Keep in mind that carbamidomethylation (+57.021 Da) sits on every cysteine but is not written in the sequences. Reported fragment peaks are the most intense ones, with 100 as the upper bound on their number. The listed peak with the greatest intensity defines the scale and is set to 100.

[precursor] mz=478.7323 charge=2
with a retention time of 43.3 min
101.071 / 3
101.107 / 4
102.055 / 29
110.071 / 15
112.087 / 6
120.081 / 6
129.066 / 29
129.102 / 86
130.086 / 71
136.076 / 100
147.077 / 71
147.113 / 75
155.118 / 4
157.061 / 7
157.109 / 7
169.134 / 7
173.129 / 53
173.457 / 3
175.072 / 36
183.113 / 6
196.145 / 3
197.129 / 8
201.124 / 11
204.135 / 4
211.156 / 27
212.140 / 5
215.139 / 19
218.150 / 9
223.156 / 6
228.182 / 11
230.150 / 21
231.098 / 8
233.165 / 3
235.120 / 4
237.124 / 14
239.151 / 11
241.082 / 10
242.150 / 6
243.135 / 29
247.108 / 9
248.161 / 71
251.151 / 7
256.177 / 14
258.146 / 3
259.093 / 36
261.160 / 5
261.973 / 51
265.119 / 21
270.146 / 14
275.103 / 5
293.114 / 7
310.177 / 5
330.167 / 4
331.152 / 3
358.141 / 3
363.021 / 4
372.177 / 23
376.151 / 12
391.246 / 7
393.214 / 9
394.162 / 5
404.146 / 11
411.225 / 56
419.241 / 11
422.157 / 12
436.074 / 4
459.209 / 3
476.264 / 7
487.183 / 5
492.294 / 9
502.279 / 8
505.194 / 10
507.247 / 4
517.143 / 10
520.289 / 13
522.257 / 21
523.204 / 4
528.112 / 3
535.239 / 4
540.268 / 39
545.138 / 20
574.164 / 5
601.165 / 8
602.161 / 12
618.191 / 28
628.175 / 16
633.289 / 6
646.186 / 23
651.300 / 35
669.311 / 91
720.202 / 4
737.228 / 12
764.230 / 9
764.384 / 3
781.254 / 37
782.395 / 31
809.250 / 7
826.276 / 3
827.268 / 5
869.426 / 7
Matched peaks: {"y1": 147.11, "y2": 248.16, "y3": 411.23, "y4": 540.27, "y5": 669.31, "y6": 782.40, "y7": 869.43, "b2": 175.07, "y1-H2O": 129.10, "y1-NH3": 130.09, "y2-H2O": 230.15, "y3-H2O": 393.21, "y4-H2O": 522.26, "y5-H2O": 651.30, "y6-H2O": 764.38, "b2-H2O": 157.06, "b3-H2O": 270.15, "a2": 147.08, "int(SI-CO)": 173.13, "int(SI-H2O)": 183.11, "int(SI)": 201.12, "int(IE-CO)": 215.14, "int(EE-CO)": 231.10, "int(YT-CO)": 237.12, "int(EE-H2O)": 241.08, "int(IE)": 243.14, "int(YT-H2O)": 247.11, "int(EE)": 259.09, "int(YT)": 265.12, "int(EY-H2O)": 275.10, "int(EY)": 293.11, "int(SIE)": 330.17, "int(IEE)": 372.18, "int(EYT-H2O)": 376.15, "int(EYT)": 394.16, "int(EEY-H2O)": 404.15, "int(EEY)": 422.16, "int(SIEE)": 459.21, "int(EEYT)": 523.20, "int(IEEY)": 535.24, "imm(K)": 101.11, "imm(E)": 102.06, "imm(Y)": 136.08}
Top hit: SSIEEYTK
Conf.: 99%
Molecular formula: C41H65N9O17; Theoretical neutral mass: 955.4498 Da; Precursor mass error: +0.2 ppm; Backbone bonds with an ion: 7 of 7; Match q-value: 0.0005; Measured neutral mass: 955.450 Da; Stretches of unproven order: none

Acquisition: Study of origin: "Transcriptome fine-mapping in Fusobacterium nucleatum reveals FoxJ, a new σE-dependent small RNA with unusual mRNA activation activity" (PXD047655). The sample analysed here came from Fusobacterium nucleatum subsp. nucleatum ATCC 23726. Recorded for this sample: strain: ATCC 23726; material: cells; genome: NZ_CP028109.1. Protease for the digest: trypsin. Instrument used: Orbitrap Fusion. Fragmentation used: HCD.